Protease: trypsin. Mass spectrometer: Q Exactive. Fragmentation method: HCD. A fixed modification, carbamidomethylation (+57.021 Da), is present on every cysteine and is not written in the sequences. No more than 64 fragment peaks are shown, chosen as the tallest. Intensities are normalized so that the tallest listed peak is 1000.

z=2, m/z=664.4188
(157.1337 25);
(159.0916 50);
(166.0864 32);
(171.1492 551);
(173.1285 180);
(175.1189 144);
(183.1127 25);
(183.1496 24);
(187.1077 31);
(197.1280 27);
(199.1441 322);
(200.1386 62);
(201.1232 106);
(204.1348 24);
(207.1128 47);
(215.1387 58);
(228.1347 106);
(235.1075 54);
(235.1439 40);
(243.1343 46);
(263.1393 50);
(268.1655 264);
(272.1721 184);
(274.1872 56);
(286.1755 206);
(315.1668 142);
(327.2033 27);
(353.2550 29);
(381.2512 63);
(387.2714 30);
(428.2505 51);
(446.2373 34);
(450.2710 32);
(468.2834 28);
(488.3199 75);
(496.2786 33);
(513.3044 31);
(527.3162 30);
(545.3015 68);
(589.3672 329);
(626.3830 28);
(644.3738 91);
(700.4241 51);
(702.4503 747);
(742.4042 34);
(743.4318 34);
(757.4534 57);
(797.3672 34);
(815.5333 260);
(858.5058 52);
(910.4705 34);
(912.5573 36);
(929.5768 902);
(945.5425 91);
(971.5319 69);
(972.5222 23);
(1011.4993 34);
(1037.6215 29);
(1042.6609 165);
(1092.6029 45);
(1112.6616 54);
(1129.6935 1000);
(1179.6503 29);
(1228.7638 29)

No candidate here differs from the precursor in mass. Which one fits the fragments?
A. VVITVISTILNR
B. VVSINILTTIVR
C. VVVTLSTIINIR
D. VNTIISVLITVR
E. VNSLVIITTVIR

Chosen: B (VVSINILTTIVR). b and y ion matches: 4 for A, 15 for B, 6 for C, 6 for D and 9 for E.

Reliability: very strong
Peak annotations:
  1129.6935 y10
  929.5768 y8
  702.4503 y6
  171.1492 a2
  589.3672 y5
  199.1441 b2
  268.1655 b3-H2O
  815.5333 y7
  286.1755 b3
  173.1285 internal SI-CO
  1042.6609 y9
  175.1189 y1
  315.1668 internal SIN
  228.1347 internal IN
  201.1232 internal SI
  488.3199 y4
  381.2512 b4-H2O
  200.1386 internal IN-CO
  215.1387 internal LT
  274.1872 y2
  1112.6616 y10-NH3
  428.2505 internal SINI
  912.5573 y8-NH3
  496.2786 b5-NH3
  513.3044 b5
  187.1077 internal VS
  387.2714 y3
  1037.6215 b10-NH3
  1228.7638 y11
  626.3830 b6
  197.1280 internal LT-H2O
  183.1127 internal SI-H2O